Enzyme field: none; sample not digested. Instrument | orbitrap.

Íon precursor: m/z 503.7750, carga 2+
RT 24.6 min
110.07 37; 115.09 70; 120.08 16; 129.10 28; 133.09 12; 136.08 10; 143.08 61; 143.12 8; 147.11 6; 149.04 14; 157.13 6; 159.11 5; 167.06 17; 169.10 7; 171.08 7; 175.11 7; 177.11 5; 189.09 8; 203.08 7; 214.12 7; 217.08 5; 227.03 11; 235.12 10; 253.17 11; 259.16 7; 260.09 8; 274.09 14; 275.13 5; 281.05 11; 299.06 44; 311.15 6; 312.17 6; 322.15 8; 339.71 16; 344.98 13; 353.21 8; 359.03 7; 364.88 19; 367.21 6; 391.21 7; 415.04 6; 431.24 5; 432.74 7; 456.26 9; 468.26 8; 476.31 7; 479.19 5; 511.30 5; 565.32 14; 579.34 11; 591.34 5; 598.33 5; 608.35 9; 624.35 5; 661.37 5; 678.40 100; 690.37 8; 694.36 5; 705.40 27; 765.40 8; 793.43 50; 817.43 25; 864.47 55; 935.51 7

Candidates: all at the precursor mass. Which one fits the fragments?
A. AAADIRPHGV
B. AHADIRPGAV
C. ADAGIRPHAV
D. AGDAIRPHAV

Candidate A. Matched ions (b and y): 13 for A, 2 for B, 3 for C and 3 for D.

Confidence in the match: 99%
Annotated peaks: 110.07 (H immonium) | 115.09 (a2) | 143.08 (b2) | 175.11 (y2) | 214.12 (b3) | 235.12 (internal PH) | 312.17 (y3) | 339.71 (y6(2+)) | 391.21 (y4-H2O) | 432.74 (y8(2+)) | 456.26 (internal ADIR) | 468.26 (y9(2+)) | 565.32 (y5) | 598.33 (b6) | 661.37 (y6-NH3) | 678.40 (y6) | 793.43 (y7) | 864.47 (y8) | 935.51 (y9)